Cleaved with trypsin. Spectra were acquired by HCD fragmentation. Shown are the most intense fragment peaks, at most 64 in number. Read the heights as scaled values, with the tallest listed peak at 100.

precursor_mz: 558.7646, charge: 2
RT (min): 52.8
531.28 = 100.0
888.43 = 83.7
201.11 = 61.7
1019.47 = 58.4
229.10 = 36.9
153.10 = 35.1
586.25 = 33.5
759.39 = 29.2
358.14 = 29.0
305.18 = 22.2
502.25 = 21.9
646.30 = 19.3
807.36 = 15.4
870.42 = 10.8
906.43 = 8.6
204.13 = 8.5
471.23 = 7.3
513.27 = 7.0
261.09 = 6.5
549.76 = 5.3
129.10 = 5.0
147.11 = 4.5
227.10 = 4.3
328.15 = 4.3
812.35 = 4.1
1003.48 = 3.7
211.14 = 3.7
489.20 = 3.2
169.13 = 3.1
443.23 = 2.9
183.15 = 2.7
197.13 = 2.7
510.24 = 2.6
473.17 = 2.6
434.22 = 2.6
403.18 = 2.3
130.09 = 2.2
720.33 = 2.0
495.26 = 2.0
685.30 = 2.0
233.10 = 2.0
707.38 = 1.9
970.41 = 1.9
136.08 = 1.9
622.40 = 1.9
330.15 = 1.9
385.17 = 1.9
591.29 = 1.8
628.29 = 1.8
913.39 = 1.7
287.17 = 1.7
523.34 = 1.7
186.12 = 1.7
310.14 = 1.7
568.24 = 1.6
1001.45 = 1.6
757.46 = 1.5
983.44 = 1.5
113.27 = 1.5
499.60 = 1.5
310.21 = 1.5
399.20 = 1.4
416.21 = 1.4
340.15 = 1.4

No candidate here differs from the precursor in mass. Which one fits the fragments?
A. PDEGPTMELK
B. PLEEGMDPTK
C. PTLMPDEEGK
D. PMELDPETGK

PMELDPETGK, option D. The b and y ion matches total 4 for A, 6 for B, 7 for C and 17 for D.

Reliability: 99%
Assigned peaks: y1-H2O = 129.10 | y1-NH3 = 130.09 | y1 = 147.11 | y2-H2O = 186.12 | a2 = 201.11 | y2 = 204.13 | internal-PE = 227.10 | b2 = 229.10 | internal-ME-CO = 233.10 | internal-ME = 261.09 | y3-H2O = 287.17 | y3 = 305.18 | internal-PET-H2O = 310.14 | internal-PET = 328.15 | a3 = 330.15 | b3 = 358.14 | internal-PETG = 385.17 | y4-H2O = 416.21 | y4 = 434.22 | a4 = 443.23 | b4 = 471.23 | internal-MELD = 489.20 | y9++ = 510.24 | y5-H2O = 513.27 | y5 = 531.28 | parent-H2O++ = 549.76 | b5-H2O = 568.24 | b5 = 586.25 | y6-H2O = 628.29 | y6 = 646.30 | y7 = 759.39 | b7 = 812.35 | y8-H2O = 870.42 | y8 = 888.43 | b8 = 913.39 | b9 = 970.41 | y9-H2O = 1001.45 | y9 = 1019.47